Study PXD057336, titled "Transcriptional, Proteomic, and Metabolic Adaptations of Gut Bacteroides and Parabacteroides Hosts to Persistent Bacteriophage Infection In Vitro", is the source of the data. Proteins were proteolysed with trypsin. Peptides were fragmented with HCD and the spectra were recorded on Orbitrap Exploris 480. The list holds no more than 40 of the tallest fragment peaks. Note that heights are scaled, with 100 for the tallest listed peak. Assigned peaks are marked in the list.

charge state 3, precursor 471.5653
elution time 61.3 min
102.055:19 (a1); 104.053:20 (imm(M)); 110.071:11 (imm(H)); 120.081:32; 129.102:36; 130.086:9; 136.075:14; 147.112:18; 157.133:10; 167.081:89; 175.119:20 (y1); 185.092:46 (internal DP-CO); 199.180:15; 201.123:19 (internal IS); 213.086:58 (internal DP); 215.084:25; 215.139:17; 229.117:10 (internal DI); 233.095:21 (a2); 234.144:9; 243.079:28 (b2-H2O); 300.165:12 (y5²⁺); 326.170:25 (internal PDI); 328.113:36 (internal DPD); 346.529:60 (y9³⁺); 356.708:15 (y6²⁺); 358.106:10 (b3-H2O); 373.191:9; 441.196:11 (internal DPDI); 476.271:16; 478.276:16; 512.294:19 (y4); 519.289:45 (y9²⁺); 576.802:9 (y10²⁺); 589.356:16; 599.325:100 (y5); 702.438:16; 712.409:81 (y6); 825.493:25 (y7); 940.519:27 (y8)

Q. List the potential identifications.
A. EMDPDIISSHIR (99%)